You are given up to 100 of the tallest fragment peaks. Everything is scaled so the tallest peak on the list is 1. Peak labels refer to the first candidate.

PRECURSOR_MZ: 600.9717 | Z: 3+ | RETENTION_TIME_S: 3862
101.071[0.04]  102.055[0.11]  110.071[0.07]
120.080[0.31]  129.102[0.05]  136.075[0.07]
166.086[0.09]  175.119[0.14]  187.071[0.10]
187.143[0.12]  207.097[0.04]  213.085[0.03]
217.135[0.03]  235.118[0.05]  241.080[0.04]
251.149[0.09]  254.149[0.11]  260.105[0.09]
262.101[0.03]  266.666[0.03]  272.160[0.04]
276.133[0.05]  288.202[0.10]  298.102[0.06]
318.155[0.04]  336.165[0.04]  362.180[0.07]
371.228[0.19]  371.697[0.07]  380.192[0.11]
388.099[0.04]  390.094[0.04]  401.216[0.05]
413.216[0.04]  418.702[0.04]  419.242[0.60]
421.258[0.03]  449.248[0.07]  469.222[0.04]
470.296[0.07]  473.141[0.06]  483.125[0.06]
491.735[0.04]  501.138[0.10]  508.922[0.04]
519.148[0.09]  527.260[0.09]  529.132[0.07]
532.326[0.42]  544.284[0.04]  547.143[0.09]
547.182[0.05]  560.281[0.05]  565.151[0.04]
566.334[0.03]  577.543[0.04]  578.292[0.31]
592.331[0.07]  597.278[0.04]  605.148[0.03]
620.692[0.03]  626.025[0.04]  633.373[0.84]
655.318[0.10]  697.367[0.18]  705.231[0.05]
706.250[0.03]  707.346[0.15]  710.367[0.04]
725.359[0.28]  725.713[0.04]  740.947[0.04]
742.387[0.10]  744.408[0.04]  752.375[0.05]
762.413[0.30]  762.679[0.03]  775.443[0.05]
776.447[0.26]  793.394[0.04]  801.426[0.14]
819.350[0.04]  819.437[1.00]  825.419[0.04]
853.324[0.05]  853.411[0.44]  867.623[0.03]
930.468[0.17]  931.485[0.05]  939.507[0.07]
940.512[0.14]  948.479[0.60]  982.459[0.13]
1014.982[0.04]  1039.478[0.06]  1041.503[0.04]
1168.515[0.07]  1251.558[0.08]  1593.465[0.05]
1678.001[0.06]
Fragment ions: 175.119: y1+ | 288.202: y2+ | 419.242: y3+ | 532.326: y4+ | 266.666: y4++ | 633.373: y5+ | 762.413: y6+ | 819.437: y7+ | 948.479: y8+ | 336.165: b3+ | 449.248: b4+ | 578.292: b5+ | 725.359: b6+ | 853.411: b7+ | 982.459: b8+ | 491.735: b8++ | 1039.478: b9+ | 1168.515: b10+ | 744.408: y6-H2O+ | 801.426: y7-H2O+ | 401.216: y7-H2O++ | 930.468: y8-H2O+ | 318.155: b3-H2O+ | 560.281: b5-H2O+ | 707.346: b6-H2O+ | 418.702: b7-NH3++ | 1251.558: b11-H2O+ | 421.258: a4+ | 697.367: a6+ | 825.419: a7+ | 187.071: internal EG | 235.118: internal PH | 251.149: internal HL | 276.133: internal FQ | 362.180: internal HLE-H2O | 380.192: internal HLE | 527.260: internal HLEF | 752.375: internal PHLEFQ | 101.071: imm. Q | 102.055: imm. E | 110.071: imm. H | 120.080: imm. F
Shortlist:
  TPHLEFQEGETIMLR	secure, 99%
Modified residues: none
Calculated monoisotopic mass: 1799.8876 Da
Mass error: +3.1 ppm
Intensity explained: 68%
Protein match: Low affinity immunoglobulin gamma Fc region receptor II-a (FCGR2A, P12318)
Neutral mass: 1799.893 Da
Stretches of unproven order: T1-H3

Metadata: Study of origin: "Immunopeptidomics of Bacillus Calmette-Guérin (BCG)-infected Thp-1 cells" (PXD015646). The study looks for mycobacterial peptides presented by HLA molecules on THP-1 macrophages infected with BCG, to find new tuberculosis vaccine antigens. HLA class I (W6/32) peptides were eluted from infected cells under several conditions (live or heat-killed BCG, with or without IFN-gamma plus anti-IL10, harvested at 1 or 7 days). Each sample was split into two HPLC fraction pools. Sample details: organism: Homo sapiens infected with Mycobacterium bovis BCG; strain: THP-1; material: macrophage-like cells (PMA-differentiated); treatment: infection with BCG-GFP; extract: HLA class I-bound peptides (W6/32 immunoprecipitation); fraction: pooled odd HPLC fractions. Sample preparation did not include digestion with a protease. Instrument: Orbitrap Fusion Lumos.